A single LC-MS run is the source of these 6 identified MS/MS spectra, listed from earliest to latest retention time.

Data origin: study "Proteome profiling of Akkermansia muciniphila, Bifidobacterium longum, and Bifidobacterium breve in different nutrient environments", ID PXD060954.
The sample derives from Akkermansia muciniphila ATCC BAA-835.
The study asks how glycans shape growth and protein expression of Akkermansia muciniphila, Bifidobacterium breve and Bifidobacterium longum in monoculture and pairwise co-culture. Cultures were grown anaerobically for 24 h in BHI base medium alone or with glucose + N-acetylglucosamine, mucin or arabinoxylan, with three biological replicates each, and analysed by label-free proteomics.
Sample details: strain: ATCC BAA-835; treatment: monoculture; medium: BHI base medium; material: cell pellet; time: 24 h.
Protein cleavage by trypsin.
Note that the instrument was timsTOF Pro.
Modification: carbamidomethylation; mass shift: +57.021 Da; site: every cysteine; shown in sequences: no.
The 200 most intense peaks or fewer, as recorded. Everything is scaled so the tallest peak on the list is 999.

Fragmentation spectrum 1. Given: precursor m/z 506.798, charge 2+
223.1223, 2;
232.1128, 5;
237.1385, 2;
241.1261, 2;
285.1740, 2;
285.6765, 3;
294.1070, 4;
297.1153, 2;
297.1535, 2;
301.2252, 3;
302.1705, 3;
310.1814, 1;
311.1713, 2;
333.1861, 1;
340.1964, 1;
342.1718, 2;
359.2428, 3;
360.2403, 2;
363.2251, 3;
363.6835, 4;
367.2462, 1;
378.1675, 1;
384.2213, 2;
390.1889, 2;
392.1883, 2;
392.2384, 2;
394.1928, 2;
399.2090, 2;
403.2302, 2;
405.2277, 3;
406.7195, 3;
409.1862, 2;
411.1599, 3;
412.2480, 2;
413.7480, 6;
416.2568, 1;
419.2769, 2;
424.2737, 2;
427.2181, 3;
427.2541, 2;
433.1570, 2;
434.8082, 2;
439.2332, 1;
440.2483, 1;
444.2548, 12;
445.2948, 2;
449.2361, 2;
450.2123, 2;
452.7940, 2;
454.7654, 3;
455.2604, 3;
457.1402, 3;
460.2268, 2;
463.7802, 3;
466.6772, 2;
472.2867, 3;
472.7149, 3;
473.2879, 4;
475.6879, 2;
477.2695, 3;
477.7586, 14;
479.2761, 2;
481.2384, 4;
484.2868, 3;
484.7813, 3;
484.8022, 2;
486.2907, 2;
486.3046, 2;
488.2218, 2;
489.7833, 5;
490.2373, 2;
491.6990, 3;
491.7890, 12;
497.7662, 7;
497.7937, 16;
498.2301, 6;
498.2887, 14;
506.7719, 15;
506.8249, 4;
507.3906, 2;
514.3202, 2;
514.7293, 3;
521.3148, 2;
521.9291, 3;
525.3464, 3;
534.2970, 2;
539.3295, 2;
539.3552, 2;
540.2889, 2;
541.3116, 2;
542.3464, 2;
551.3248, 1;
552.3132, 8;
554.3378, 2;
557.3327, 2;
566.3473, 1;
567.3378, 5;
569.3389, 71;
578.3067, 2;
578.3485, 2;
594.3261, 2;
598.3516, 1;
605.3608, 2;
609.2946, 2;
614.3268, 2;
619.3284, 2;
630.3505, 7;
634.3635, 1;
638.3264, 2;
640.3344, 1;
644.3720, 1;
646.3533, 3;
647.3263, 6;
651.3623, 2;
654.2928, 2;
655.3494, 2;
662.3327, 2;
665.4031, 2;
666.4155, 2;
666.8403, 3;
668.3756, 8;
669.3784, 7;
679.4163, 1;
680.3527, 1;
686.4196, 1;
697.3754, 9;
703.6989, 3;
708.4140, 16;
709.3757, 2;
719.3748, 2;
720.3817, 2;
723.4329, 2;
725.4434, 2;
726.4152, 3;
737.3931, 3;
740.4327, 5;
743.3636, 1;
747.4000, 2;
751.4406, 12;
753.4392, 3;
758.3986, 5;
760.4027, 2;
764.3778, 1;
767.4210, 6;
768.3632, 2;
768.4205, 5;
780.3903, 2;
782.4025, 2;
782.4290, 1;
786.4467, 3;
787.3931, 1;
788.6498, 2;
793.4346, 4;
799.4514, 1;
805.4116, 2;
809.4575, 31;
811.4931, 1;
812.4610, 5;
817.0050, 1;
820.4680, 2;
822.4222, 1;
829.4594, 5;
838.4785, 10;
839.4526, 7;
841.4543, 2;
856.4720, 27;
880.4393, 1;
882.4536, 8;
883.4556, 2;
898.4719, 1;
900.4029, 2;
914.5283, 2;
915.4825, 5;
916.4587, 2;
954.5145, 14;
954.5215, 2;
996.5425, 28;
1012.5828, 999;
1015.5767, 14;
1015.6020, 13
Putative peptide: SVTRPPLSR, high
Elemental formula: C43H77N15O13
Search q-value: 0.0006
Organism: Akkermansia muciniphila
Fragment assignments:
285.1740 → y5 2+
311.1713 → b6-NH3 2+
363.2251 → y6 2+
405.2277 → y7-NH3 2+
413.7480 → y7 2+
444.2548 → b4
454.7654 → y8-NH3 2+
455.2604 → y4-NH3
472.2867 → y4
497.7937 → precursor-H2O 2+
498.2887 → precursor-NH3 2+
541.3116 → b5
551.3248 → y5-H2O
552.3132 → y5-NH3
569.3389 → y5
708.4140 → y6-NH3
725.4434 → y6
751.4406 → b7
809.4575 → y7-NH3
820.4680 → b8-H2O
838.4785 → b8
1012.5828 → precursor
Likely interfering peptide: RPLMGAAAAR, 2+, precursor 507.29. Ions: b3 367.2462, y7 647.3263, b8 768.4205, b9 839.4526

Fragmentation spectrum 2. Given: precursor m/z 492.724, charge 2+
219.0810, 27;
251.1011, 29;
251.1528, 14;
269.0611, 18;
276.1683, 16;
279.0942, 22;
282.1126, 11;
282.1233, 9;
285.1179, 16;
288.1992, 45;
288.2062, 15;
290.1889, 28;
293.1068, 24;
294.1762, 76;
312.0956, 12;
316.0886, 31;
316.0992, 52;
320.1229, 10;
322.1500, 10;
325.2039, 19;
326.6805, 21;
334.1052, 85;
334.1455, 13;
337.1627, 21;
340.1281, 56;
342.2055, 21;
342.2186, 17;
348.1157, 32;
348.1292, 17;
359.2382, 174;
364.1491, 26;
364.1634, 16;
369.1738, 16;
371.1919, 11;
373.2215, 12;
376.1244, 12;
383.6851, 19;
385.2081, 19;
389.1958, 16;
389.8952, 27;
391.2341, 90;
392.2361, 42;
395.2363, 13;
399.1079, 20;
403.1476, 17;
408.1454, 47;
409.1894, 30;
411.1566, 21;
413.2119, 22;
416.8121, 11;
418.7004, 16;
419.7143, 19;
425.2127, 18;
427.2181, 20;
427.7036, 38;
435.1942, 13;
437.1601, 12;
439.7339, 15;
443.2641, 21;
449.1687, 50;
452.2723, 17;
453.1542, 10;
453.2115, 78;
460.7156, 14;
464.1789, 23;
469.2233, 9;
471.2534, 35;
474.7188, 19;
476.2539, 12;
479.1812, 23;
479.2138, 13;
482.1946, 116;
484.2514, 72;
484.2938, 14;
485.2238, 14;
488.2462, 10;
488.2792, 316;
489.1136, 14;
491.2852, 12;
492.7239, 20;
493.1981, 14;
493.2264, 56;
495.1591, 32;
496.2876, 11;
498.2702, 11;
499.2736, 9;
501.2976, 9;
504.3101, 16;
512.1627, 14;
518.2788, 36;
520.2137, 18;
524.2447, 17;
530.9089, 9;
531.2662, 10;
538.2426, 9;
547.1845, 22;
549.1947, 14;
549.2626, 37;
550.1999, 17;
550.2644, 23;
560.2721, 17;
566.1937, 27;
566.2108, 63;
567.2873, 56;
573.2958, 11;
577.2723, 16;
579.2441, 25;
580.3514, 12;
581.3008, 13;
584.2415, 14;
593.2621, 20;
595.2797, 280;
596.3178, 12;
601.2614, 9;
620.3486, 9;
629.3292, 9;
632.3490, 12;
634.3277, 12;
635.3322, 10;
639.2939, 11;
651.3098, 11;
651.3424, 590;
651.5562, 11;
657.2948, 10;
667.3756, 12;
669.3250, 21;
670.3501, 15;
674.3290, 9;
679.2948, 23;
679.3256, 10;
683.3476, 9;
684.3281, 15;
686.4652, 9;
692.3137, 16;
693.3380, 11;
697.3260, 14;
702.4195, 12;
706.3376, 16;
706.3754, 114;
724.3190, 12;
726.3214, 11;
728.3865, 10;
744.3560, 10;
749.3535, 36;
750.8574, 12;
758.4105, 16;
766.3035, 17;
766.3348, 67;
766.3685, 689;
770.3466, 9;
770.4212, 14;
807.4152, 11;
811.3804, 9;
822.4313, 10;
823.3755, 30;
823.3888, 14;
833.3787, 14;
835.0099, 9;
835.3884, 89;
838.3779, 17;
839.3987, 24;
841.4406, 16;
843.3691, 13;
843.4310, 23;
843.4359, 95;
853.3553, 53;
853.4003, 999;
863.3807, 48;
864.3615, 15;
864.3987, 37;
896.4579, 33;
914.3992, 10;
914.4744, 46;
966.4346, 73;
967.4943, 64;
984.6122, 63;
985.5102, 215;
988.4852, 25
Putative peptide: MSDYEAIR, very high
Elemental formula: C41H65N11O15S
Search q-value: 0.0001
Organism: Akkermansia muciniphila
Fragment assignments:
219.0810 → b2
251.1011 → int(DY-CO)
279.0942 → int(DY)
288.1992 → y2
334.1052 → b3
359.2382 → y3
364.1491 → int(YEA)
383.6851 → y6 2+
471.2534 → y4-NH3
488.2792 → y4
492.7239 → precursor 2+
651.3424 → y5
766.3685 → y6
835.3884 → y7-H2O
853.4003 → y7
Likely interfering peptide: AAHSDIPFK, 2+, precursor 493.26. Ions: y3 391.2341, b5 482.1946, b6 595.2797, y6 706.3754, b8 839.3987, y7 843.4310

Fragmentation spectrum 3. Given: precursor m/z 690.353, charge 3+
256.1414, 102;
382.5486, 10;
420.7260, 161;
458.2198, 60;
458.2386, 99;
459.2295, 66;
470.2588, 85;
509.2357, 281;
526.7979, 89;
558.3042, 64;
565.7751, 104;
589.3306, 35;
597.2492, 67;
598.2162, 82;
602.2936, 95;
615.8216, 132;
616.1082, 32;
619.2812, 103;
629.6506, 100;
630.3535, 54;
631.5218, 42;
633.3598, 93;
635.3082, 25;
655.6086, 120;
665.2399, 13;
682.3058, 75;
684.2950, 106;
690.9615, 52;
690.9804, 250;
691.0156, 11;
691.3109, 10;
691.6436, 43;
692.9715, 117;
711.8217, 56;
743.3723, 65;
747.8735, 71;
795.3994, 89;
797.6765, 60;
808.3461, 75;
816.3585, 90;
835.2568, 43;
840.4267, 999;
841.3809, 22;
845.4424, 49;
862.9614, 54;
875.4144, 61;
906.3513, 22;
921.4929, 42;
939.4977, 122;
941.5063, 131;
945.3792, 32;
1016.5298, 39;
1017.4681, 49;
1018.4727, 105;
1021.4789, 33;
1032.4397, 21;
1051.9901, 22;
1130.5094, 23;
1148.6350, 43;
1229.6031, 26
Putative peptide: KDDGCLGTAVIVPWVPEGR, high
Elemental formula: C91H145N25O28S
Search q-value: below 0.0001
Organism: Akkermansia muciniphila
Fragment assignments:
420.7260 → y7 2+
458.2386 → y4
470.2588 → y8 2+
509.2357 → b10 2+
526.7979 → y9 2+
565.7751 → b11 2+
743.3723 → y6
747.8735 → b14-H2O 2+
840.4267 → y7
921.4929 → y8-H2O
939.4977 → y8
1017.4681 → b10
1229.6031 → b12

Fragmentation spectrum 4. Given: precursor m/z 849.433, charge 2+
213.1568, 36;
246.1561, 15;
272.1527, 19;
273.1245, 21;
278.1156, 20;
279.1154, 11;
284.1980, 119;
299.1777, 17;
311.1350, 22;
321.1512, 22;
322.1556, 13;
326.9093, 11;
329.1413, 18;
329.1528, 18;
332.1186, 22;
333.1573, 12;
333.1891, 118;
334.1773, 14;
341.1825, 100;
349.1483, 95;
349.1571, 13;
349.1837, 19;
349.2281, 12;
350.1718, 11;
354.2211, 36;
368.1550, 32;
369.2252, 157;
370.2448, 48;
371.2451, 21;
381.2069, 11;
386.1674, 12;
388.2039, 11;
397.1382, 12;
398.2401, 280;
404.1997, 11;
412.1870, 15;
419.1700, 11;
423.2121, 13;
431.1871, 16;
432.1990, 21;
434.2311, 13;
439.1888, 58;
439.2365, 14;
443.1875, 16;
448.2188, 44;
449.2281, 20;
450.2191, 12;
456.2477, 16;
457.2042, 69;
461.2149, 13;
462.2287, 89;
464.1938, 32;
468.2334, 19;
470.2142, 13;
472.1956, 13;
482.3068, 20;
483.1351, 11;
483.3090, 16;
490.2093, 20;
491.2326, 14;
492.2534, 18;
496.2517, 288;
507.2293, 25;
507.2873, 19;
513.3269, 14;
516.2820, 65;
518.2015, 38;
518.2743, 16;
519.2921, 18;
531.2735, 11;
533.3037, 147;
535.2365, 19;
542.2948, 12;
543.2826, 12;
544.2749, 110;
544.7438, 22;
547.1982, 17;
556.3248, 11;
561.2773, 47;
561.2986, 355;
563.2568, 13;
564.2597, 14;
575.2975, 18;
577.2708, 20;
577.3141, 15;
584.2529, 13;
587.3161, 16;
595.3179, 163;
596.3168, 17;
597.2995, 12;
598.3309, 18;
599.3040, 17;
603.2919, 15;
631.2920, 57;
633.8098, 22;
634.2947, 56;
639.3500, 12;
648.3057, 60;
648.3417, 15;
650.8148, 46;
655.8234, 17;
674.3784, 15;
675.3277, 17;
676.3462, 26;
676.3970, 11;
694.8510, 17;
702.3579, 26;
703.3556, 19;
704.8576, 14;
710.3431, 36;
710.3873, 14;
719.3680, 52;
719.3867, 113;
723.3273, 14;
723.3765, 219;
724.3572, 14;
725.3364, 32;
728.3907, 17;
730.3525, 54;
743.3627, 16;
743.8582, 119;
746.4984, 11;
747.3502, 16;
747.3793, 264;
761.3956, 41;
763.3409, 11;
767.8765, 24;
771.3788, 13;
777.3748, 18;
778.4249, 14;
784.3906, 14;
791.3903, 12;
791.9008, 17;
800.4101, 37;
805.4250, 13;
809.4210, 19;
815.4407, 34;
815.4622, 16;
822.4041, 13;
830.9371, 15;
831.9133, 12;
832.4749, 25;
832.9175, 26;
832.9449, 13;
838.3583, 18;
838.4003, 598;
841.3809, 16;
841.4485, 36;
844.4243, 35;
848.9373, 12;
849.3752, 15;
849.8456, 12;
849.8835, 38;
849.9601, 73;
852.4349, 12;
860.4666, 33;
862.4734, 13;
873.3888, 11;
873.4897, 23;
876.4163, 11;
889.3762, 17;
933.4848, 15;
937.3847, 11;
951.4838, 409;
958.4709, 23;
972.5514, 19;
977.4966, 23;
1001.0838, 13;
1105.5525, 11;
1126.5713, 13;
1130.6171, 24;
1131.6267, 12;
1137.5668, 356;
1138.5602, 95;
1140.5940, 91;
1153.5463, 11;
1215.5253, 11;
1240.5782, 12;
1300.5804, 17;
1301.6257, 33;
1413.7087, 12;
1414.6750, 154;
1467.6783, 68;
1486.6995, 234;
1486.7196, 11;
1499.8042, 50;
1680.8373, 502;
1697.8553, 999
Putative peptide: VIANYWLDQVYSAR, very high
Elemental formula: C79H116N20O22
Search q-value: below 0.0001
Organism: Akkermansia muciniphila
Fragment assignments:
213.1568 → b2
246.1561 → y2
284.1980 → b3
333.1891 → y3
349.1483 → int(ANY)
350.1718 → int(VYS)
370.2448 → a4
371.2451 → a4 M+1
381.2069 → b4-NH3
398.2401 → b4
456.2477 → int(LDQV)
464.1938 → int(NYW)
496.2517 → y4
533.3037 → a5
543.2826 → b5-H2O
544.2749 → b5-NH3
561.2986 → b5
577.3141 → y5-H2O
595.3179 → y5
596.3168 → y5 M+1
650.8148 → y10 2+
719.3867 → a6
723.3765 → y6
730.3525 → b6-NH3
743.3627 → y12 2+
747.3793 → b6
791.3903 → y13-NH3 2+
832.4749 → a7
838.4003 → y7
860.4666 → b7
933.4848 → y8-H2O
951.4838 → y8
958.4709 → b8-NH3
1137.5668 → y9
1138.5602 → y9 M+1
1414.6750 → y11
1467.6783 → y12-H2O
1697.8553 → precursor

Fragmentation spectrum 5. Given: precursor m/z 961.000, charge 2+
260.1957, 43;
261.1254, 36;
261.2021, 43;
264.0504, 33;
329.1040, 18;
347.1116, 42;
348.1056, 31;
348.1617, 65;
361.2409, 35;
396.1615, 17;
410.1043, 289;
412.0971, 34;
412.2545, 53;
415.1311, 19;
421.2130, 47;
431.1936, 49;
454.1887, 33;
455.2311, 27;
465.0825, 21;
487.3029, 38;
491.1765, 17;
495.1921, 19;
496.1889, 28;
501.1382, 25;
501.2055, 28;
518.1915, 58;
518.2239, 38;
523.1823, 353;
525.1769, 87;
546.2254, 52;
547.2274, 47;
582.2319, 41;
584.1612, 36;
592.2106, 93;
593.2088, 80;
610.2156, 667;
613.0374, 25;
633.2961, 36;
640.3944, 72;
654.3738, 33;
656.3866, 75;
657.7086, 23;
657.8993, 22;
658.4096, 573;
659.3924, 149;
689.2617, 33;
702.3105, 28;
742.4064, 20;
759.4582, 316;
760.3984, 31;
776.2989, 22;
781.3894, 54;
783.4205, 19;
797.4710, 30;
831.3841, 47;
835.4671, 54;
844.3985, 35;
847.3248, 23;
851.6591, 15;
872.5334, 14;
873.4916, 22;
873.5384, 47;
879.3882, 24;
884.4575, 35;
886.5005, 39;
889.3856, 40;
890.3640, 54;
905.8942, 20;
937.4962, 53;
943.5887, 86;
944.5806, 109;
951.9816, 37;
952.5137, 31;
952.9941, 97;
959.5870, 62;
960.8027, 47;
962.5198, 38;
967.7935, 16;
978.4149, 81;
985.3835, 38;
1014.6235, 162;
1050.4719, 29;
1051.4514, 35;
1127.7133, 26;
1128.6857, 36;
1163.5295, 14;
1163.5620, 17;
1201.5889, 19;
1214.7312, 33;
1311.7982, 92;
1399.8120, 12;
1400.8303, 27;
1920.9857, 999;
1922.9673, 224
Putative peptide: M(ox)DM(ox)ISPSIAALTPSLTLK, very high
Elemental formula: C83H145N19O28S2
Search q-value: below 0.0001
Organism: Akkermansia muciniphila
Fragment assignments:
260.1957 → y2
261.1254 → int(M(ox)I)
361.2409 → y3
410.1043 → b3
495.1921 → a4
523.1823 → b4
592.2106 → b5-H2O
610.2156 → b5
640.3944 → y6-H2O
656.3866 → y13 2+
658.4096 → y6
689.2617 → b6-H2O
759.4582 → y7
776.2989 → b7-H2O
872.5334 → y8
889.3856 → b8-H2O
943.5887 → y9
951.9816 → precursor-H2O 2+
978.4149 → b9
1014.6235 → y10
1127.7133 → y11
1214.7312 → y12
1311.7982 → y13
1920.9857 → precursor

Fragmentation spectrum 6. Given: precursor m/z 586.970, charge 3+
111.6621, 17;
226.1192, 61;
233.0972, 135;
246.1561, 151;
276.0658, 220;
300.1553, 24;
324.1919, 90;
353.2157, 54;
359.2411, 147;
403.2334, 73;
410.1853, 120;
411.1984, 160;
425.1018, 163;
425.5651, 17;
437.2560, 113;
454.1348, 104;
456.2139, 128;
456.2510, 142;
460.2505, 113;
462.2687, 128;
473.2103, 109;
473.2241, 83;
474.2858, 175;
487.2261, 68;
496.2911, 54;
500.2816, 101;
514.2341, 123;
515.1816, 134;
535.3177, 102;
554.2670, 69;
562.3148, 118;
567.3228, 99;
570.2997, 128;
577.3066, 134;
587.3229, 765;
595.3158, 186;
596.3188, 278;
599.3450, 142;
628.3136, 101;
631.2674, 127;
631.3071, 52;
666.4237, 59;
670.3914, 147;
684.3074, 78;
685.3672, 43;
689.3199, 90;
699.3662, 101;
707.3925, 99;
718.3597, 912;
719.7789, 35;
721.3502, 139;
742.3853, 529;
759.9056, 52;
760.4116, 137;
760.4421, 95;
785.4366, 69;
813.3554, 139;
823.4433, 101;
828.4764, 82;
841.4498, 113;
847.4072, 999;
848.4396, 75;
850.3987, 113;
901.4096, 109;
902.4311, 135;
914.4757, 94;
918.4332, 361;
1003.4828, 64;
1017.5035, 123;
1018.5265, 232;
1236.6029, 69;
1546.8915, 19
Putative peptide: GGGAPIAAFVAEMNNLAR, high
Elemental formula: C76H123N23O23S
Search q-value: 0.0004
Organism: Akkermansia muciniphila
Fragment assignments:
226.1192 → int(GAP)
246.1561 → y2
300.1553 → int(VAE)
353.2157 → int(APIA)
359.2411 → y3
403.2334 → int(IAAF)
456.2510 → y4-NH3
500.2816 → int(PIAAF)
567.3228 → a8
570.2997 → y5-NH3
577.3066 → b8-H2O
595.3158 → b8
718.3597 → y6
742.3853 → b9
823.4433 → b10-H2O
841.4498 → b10
847.4072 → y7
901.4096 → y8-NH3
918.4332 → y8
1017.5035 → y9